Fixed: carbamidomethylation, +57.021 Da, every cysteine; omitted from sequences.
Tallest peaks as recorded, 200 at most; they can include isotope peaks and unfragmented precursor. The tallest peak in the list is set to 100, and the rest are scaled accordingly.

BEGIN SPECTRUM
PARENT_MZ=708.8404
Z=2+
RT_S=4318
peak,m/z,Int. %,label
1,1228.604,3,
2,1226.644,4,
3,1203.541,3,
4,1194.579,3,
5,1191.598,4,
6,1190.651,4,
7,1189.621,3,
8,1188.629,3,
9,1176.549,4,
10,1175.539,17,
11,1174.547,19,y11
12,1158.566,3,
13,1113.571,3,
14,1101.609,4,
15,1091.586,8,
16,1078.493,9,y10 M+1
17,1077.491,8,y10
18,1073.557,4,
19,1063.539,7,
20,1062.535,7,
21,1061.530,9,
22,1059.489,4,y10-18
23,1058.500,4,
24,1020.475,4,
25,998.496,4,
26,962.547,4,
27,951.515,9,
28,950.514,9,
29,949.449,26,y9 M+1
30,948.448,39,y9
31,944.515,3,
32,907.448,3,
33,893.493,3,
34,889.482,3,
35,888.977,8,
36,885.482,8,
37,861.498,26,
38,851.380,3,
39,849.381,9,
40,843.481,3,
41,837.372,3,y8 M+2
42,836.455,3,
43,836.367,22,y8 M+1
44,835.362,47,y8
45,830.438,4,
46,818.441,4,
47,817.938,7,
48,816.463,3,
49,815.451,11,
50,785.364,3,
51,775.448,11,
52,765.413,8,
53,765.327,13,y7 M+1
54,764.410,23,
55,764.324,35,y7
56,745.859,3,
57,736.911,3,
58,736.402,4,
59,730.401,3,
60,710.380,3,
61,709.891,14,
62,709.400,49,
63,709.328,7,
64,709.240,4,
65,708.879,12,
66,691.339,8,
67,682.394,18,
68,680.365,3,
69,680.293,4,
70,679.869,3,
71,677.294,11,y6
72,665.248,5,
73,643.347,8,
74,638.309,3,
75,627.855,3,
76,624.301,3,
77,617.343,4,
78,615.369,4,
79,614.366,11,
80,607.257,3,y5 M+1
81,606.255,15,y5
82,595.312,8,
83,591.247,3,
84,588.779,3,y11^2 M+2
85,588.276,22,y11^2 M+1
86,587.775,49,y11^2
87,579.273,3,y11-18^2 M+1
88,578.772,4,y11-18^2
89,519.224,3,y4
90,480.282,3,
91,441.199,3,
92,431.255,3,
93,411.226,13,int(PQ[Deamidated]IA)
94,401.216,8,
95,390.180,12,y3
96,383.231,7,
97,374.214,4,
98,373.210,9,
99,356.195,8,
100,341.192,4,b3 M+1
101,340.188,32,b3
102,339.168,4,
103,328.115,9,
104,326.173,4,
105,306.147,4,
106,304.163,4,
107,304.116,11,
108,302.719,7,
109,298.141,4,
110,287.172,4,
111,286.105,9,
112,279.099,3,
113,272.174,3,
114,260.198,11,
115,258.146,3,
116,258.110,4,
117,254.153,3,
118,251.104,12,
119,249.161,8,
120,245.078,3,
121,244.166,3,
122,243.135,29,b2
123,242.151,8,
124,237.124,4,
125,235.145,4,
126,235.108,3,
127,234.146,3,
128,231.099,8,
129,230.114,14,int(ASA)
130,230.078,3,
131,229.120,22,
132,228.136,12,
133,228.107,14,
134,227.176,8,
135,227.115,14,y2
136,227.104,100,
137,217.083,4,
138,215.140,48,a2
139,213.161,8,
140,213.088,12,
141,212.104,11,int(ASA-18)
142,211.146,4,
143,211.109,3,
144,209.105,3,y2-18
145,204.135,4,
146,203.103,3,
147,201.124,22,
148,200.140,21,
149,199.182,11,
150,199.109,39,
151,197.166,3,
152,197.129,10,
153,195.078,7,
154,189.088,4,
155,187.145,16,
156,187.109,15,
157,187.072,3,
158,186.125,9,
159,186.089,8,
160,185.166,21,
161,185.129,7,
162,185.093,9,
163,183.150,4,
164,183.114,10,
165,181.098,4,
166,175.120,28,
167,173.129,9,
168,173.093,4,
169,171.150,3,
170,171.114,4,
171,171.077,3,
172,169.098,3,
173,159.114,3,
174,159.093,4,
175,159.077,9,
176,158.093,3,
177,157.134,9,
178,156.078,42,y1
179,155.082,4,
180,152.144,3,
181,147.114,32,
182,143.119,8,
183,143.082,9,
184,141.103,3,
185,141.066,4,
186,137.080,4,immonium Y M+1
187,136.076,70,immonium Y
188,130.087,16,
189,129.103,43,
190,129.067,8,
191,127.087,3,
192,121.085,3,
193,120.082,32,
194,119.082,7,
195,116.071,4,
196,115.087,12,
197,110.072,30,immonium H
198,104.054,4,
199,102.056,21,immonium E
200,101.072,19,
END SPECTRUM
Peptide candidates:
1. LEPQ[Deamidated]IASASEYAH	99%
Modifications: deamidation on Q4; Error: +6.6 ppm; Backbone bonds with an ion: 11 of 12; Neutral mass: 1415.666 Da

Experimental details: Sample origin: Homo sapiens. Experimental condition: material: saliva; clinical group: healthy. Spectra were acquired by HCD fragmentation.